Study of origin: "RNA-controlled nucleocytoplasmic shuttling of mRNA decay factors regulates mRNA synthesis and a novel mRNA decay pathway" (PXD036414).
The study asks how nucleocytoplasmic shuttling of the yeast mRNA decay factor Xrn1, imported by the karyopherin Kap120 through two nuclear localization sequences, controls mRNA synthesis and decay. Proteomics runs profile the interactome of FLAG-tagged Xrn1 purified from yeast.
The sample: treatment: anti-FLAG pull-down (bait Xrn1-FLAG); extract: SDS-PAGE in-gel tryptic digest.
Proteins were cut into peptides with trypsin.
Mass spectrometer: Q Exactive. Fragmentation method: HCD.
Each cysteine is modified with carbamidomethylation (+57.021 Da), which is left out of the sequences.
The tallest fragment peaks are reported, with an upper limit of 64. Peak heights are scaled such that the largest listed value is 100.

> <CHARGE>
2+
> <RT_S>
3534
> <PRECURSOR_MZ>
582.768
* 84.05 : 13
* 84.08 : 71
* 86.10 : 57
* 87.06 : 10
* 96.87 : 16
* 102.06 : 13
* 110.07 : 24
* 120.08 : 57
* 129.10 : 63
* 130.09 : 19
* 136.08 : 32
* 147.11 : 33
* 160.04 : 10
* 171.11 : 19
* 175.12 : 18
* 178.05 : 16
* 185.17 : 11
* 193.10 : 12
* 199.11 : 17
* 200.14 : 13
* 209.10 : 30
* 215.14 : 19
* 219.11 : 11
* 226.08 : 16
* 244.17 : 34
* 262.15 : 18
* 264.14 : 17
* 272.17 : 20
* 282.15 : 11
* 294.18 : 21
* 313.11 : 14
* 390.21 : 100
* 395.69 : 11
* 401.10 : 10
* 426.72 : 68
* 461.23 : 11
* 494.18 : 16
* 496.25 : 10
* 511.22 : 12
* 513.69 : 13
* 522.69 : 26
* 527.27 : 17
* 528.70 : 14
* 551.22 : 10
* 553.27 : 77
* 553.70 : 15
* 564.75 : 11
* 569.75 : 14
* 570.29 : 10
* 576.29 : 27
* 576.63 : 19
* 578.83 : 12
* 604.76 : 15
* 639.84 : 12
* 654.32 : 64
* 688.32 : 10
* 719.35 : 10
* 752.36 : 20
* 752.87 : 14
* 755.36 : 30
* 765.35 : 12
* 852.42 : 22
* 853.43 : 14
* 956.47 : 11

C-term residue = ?
R, arginine.

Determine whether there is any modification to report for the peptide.
Yes. Modification entry: cyclisation to pyroglutamate on the N-terminus.

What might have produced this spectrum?
1. [Gln->pyro-Glu]-QNSPTTYGASR (99%)

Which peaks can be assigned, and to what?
{"390.21": "y4", "553.27": "y5", "426.72": "y8 2+", "654.32": "y6", "136.08": "immonium Y", "755.36": "y7", "852.42": "y8", "175.12": "y1", "262.15": "y2", "494.18": "b5-NH3", "226.08": "b2", "313.11": "b3", "84.05": "a1", "511.22": "b5", "461.23": "y9-H2O 2+", "87.06": "immonium N"}

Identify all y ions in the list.
y1, y2, y4, y5, y6, y7 and y8.

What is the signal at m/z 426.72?
The ion observed at m/z 426.72 is y8 2+. It represents the last 8 residues (PTTYGASR), charge 2+.

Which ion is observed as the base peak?
The peak at m/z 390.21 comes from y4, that is, the last 4 residues (GASR), charge 1+.

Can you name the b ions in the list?
b2, b3 and b5.